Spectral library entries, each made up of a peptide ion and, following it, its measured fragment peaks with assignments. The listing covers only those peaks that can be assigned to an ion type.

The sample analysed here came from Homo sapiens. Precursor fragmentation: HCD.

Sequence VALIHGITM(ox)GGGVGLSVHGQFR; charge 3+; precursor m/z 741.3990
<pre>
644.327 = 999 (y5)
913.455 = 925 (y18^2)
830.425 = 839 (y7)
1000.534 = 800 (y9)
507.267 = 797 (y4)
1196.620 = 794 (y12-NH3)
284.197 = 779 (b3)
322.666 = 779 (y5^2)
171.112 = 637 (b2)
110.071 = 556 (immonium H)
844.935 = 486 (y17^2)
1123.593 = 429 (b12)
760.387 = 343 (y15^2 iso1)
759.889 = 291 (y15^2)
743.409 = 282 (y6)
704.455 = 280 (b7)
500.774 = 272 (y9^2)
562.303 = 262 (b12^2)
534.342 = 261 (b5)
143.117 = 255 (a2)
415.718 = 230 (y7^2)
591.363 = 223 (b6)
506.347 = 221 (a5)
943.518 = 215 (y8)
640.350 = 201 (b14^2)
1222.672 = 198 (b13)
372.198 = 190 (y6^2)
684.701 = 162 (y20^3)
904.462 = 124 (y18-H2O^2)
175.119 = 118 (y1)
</pre>
Estimated confidence: confident, 99%

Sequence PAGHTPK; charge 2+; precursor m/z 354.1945
<pre>
610.331 = 999 (y6)
244.166 = 831 (y2)
141.102 = 753 (a2)
367.172 = 725 (int AGHT)
592.320 = 705 (y6-H2O)
539.294 = 579 (y5)
129.102 = 556 (y1-H2O)
296.135 = 552 (int GHT)
446.211 = 514 (b5-H2O)
226.155 = 454 (y2-H2O)
521.283 = 365 (y5-H2O)
169.097 = 342 (b2)
147.113 = 276 (y1)
110.072 = 262 (immonium H)
266.124 = 212 (int AGH)
345.189 = 201 (p-H2O^2)
278.125 = 188 (int GHT-H2O)
363.177 = 175 (b4)
335.183 = 159 (a4)
130.086 = 146 (y1-NH3)
345.217 = 139 (y3)
226.120 = 134 (b3)
464.222 = 130 (b5)
464.266 = 120 (y4-H2O)
561.280 = 75 (b6)
327.203 = 62 (y3-H2O)
707.381 = 57 (p)
482.274 = 50 (y4)
281.144 = 50 (b6^2)
543.267 = 47 (b6-H2O)
</pre>
Estimated confidence: confident, 99%

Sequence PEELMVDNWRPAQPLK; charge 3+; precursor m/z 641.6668
<pre>
199.108 = 999 (a2)
227.103 = 833 (b2)
357.250 = 696 (y3)
356.146 = 675 (b3)
147.113 = 415 (y1)
129.103 = 378 (y1-H2O)
259.093 = 355 (int EE)
130.087 = 303 (y1-NH3)
469.230 = 286 (b4)
183.150 = 272 (int PL-CO)
243.134 = 240 (int EL)
372.177 = 224 (int EEL)
215.139 = 193 (int EL-CO)
727.882 = 180 (y12^2)
260.198 = 176 (y2)
653.399 = 175 (y6)
848.945 = 168 (y14^2)
211.145 = 149 (int PL)
354.167 = 141 (int EEL-H2O)
913.467 = 138 (y15^2)
662.363 = 135 (y11^2)
784.429 = 133 (y13^2)
600.272 = 116 (b5)
374.175 = 112 (int ELM)
217.138 = 111 (int LM-CO)
783.872 = 105 (b13^2)
297.156 = 99 (int PAQ)
245.133 = 99 (int LM)
159.092 = 92 (immonium W)
457.232 = 91 (int NWR)
441.236 = 90 (a4)
840.424 = 87 (y14-NH3^2)
231.098 = 77 (int EE-CO)
356.164 = 71 (int ELM-H2O)
225.123 = 68 (int EL-H2O)
1207.618 = 66 (y10-NH3)
720.344 = 65 (b12^2 iso1)
555.817 = 63 (y9^2 iso1)
453.258 = 63 (int RPAQ)
328.150 = 60 (a3)
719.837 = 56 (b12^2)
612.821 = 56 (y10^2)
555.310 = 54 (y9^2)
635.791 = 53 (b10^2)
241.082 = 50 (int EE-H2O)
346.143 = 49 (int MVD)
</pre>
Estimated confidence: confident, 99%